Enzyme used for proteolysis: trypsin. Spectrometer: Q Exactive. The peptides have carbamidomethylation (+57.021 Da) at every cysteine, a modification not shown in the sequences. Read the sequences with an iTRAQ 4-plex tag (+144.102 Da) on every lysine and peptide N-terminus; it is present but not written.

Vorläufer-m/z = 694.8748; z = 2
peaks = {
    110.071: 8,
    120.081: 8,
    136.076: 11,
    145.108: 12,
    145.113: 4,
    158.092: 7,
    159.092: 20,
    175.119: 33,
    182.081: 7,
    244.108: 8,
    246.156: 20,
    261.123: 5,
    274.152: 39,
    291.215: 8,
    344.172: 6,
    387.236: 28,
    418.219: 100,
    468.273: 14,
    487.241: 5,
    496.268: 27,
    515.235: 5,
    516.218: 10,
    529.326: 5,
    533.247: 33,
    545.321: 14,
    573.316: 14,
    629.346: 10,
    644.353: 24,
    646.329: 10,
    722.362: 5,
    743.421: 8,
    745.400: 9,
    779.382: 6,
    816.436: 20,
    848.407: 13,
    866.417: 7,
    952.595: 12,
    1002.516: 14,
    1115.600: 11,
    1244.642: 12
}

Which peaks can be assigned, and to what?
175.119 y1 +R | 418.219 y3 +GW | 533.247 y4 +N[+0.9840] | 646.329 y5 +L | 745.400 y6 +V | 816.436 y7 +A | 1002.516 y8 +W | 1115.600 y9 +L | 274.152 b1 +E | 387.236 b2 +L | 573.316 b3 +W | 644.353 b4 +A | 743.421 b5 +V | 158.092 y1-NH3 | 344.172 y2-NH3 | 515.235 y4-H2O | 516.218 y4-NH3 | 246.156 a1 | 545.321 a3 | 244.108 int. GW | 159.092 immonium W | 145.108 whole tag

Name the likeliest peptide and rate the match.
ELWAVLN[+0.9840]GWR
Chance of being right: 99%

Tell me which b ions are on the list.
b1, b2, b3, b4 and b5.

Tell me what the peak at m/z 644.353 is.
You are looking at b4 at m/z 644.353, which corresponds to the first 4 residues (ELWA), charge 1+.

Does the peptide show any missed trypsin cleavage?
Zero missed sites.

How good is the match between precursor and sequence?
That is an error of -1.4 ppm, since the calculated m/z is 694.8758.